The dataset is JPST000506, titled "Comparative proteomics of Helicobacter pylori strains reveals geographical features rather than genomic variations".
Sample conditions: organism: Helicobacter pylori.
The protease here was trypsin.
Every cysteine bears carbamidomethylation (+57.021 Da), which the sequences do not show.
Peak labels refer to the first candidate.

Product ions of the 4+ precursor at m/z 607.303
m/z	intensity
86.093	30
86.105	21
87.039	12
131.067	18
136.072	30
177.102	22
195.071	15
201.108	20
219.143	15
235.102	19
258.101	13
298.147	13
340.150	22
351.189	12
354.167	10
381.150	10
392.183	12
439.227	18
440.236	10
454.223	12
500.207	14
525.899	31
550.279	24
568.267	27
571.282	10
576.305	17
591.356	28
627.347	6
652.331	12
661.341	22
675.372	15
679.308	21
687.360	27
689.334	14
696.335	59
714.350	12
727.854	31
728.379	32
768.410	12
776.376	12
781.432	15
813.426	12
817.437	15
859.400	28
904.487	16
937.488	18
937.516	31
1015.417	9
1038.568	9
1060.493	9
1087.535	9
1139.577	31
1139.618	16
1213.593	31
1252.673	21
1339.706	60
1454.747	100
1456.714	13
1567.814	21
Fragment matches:
  351.189 y3 +FGK
  550.279 y5 +QA
  687.360 y6 +H
  937.488 y8 +HL
  1038.568 y9 +T
  1139.577 y10 +T
  1252.673 y11 +L
  1339.706 y12 +S
  1454.747 y13 +N[Deamidated]
  727.854 y13++
  1567.814 y14 +L
  340.150 b3 +NPQ
  439.227 b4 +V
  568.267 b5 +E
  696.335 b6 +Q
  859.400 b7 +Y
  1087.535 b9 +LN[Deamidated]
  661.341 y12-H2O++
  195.071 b2-NH3
  679.308 b6-NH3
  1213.593 precursor++
  392.183 internal YLN[Deamidated]
  454.223 internal PQVE
  136.072 imm Y
  440.236 b4 isotope
Suggested sequence: NPQVEQYLN[Deamidated]SLTTHLHQAFGK
How sure: fair, 80%
Runners-up: NPQVEQYLNSLTTHLHQAFGK via the M+1 peak, speculative, 5%
Either deamidation, or the instrument picked a heavier isotope.
Measured neutral mass: 2425.183 Da